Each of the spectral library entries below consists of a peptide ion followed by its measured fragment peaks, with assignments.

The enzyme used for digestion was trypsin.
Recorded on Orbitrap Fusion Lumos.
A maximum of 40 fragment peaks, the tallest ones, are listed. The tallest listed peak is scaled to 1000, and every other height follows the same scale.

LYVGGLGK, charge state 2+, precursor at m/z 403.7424
<pre>
110.071 | 131
120.081 | 40
129.102 | 134 "y1-18"
136.076 | 1000 "Y immonium"
147.112 | 79 "y1"
175.118 | 162
186.124 | 97 "y2-18"
204.134 | 497 "y2"
214.118 | 118 "int. VGG"
228.134 | 42 "int. GGL"
235.143 | 81
237.134 | 48
239.113 | 34
246.126 | 59
249.159 | 936 "a2"
267.108 | 57
277.154 | 220 "b2"
285.156 | 62 "int. GGLG"
288.133 | 39
299.207 | 159 "y3-18"
303.174 | 41
306.119 | 50
317.216 | 133 "y3"
324.130 | 72
350.219 | 44
356.230 | 68 "y4-18"
361.199 | 148
374.239 | 160 "y4"
377.183 | 51 "int. YVGG"
385.219 | 49
386.205 | 46
423.196 | 52
431.260 | 613 "y5"
451.192 | 42
462.245 | 366
512.316 | 48
530.329 | 995 "y6"
536.283 | 160
575.329 | 101
693.390 | 425 "y7"
</pre>
How sure: 99%